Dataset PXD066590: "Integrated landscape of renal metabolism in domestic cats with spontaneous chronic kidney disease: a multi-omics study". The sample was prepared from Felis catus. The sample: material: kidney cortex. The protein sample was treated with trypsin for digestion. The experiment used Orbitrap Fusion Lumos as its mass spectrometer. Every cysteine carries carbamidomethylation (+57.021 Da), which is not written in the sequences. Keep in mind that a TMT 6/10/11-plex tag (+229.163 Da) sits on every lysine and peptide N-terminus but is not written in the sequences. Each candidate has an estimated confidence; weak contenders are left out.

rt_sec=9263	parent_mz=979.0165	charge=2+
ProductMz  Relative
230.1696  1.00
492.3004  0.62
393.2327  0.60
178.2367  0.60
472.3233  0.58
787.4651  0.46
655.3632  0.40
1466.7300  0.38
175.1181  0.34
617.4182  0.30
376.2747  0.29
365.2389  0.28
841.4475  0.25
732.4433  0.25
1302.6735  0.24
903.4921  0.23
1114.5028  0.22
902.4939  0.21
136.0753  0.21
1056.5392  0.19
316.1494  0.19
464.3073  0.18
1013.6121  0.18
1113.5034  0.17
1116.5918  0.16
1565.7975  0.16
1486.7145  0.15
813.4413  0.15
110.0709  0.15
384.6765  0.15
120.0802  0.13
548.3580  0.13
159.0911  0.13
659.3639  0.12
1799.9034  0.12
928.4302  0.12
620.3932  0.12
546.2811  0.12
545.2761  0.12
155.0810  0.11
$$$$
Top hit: YVYWVDDSLDIIAR
Confidence: confident
Close rivals: none in contention
Modified residues: only the fixed ones
Monoisotopic mass: 1956.0196 Da
Precursor error: -0.6 ppm
Matched intensity: 58%
Bond coverage: 8 of 13
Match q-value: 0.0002
Protein: EGF-like domain-containing protein (LRP2, A0ABI8A380)
Measured neutral mass: 1956.018 Da
Residues the ladder does not order: V5-D6, S8-D10, I11-A13
Ion assignments: {"230.1696": "intact tag", "492.3004": "b2", "393.2327": "b1", "472.3233": "y4", "787.4651": "y7", "655.3632": "b3", "175.1181": "y1", "365.2389": "a1", "841.4475": "b4", "1302.6735": "y11", "903.4921": "y8+i", "902.4939": "y8", "136.0753": "immonium Y", "316.1494": "internal-DSL", "464.3073": "a2", "1116.5918": "y10", "159.0911": "immonium W"}